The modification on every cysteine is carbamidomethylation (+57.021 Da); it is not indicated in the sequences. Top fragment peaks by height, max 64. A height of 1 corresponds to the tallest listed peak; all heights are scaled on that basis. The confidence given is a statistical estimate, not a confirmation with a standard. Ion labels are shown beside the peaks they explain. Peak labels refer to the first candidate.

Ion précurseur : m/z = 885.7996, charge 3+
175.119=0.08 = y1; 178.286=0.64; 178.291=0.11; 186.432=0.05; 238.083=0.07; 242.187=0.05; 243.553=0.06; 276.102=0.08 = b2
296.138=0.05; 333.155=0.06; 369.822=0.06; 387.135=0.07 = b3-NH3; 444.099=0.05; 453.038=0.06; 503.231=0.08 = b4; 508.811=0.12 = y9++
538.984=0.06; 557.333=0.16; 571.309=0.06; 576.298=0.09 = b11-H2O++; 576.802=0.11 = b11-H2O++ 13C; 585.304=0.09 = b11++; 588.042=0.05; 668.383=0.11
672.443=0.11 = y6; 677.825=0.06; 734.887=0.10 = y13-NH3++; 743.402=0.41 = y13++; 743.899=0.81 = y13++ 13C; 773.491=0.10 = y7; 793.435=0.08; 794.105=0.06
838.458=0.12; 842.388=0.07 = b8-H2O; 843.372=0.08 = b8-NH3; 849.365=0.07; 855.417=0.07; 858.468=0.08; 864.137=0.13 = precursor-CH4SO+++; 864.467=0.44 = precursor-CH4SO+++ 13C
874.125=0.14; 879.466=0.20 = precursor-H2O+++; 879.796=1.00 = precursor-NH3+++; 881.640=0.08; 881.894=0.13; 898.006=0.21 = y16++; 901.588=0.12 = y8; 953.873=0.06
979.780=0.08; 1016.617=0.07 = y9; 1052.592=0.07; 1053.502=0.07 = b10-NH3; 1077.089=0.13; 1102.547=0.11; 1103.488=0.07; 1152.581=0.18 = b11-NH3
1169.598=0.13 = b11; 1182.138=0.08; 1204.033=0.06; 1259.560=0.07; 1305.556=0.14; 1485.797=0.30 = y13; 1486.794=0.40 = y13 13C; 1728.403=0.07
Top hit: QM[Oxidation]QVGGKDPLVPEENDKTTVIALR selected as M+1
Confidence in the match: 50%
Not ruled out: QM[Oxidation]QVGGKDPLVPEEN[Deamidated]DKTTVIALR [40%]
The extra dalton could be deamidation or an isotope peak.
Protein: DNA-directed RNA polymerase subunit omega (rpoZ, P0A802); Position in protein: 29-52; Taxon: Escherichia coli; Observed mass: 2654.377 Da (M+1 peak)

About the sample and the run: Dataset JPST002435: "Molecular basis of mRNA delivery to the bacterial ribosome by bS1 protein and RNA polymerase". Sample source (organism): Escherichia coli. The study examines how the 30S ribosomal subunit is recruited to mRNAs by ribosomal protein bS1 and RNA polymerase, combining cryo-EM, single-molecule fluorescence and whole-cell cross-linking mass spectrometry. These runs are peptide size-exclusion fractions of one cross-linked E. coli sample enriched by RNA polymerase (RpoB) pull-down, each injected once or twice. The sample: fraction: peptide SEC fraction 7. Proteins were cut into peptides with trypsin. Spectra were acquired by HCD fragmentation; the instrument was Orbitrap Fusion Lumos.